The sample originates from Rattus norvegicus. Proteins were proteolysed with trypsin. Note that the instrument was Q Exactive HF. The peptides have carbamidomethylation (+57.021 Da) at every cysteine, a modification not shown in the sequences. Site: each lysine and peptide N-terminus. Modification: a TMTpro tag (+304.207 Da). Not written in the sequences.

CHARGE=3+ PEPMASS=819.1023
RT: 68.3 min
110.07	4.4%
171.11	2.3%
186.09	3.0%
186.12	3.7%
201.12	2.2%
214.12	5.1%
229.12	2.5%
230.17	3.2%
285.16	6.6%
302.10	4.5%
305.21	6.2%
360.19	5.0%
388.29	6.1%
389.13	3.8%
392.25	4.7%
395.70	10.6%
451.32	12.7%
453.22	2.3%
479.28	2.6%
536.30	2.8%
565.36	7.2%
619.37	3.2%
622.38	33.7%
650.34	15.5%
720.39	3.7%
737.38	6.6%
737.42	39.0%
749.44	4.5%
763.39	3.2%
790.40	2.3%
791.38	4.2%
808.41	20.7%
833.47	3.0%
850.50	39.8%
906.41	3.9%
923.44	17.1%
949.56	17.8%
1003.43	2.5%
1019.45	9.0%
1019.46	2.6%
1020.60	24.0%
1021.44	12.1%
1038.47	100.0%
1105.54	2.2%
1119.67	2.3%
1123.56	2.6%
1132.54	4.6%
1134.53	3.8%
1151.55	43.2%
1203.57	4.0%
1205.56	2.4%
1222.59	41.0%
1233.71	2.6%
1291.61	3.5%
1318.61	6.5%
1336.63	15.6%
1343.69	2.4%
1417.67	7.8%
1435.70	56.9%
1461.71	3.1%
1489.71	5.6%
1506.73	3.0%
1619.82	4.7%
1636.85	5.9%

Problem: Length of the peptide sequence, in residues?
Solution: The peptide has 19 residues.

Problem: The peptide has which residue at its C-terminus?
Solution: Lysine (K).

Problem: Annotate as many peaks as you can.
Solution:
  451.32 y1
  565.36 y2
  622.38 y3
  737.42 y4
  850.50 y5
  949.56 y6
  1020.60 y7
  1119.67 y8
  1233.71 y9
  392.25 b1
  479.28 b2
  536.30 b3
  650.34 b4
  737.38 b5
  808.41 b6
  923.44 b7
  1038.47 b8
  1151.55 b9
  1222.59 b10
  1336.63 b11
  1435.70 b12
  1506.73 b13
  720.39 y4-NH3
  833.47 y5-NH3
  790.40 b6-H2O
  791.38 b6-NH3
  906.41 b7-NH3
  1021.44 b8-NH3
  1134.53 b9-NH3
  1205.56 b10-NH3
  1318.61 b11-H2O
  1489.71 b13-NH3
  1123.56 a9
  171.11 int. VA
  186.09 int. AN
  186.12 int. NV-CO
  201.12 int. DL-CO
  214.12 int. NV
  229.12 int. DL
  285.16 int. ANV
  302.10 int. ADD
  389.13 int. SADD
  305.21 cleaved tag

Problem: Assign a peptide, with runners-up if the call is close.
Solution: SSGNSADDLANVAVIDGNK, probability 0.99

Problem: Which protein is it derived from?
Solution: Elongator complex protein 1 (Elp1, Q8VHU4), residues 380 to 398; it is shared, with other genes numbering 1.

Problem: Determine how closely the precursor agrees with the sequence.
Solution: That is an error of +0.1 ppm, since the calculated m/z is 819.1022.

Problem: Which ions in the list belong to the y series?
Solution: y1, y2, y3, y4, y5, y6, y7, y8 and y9.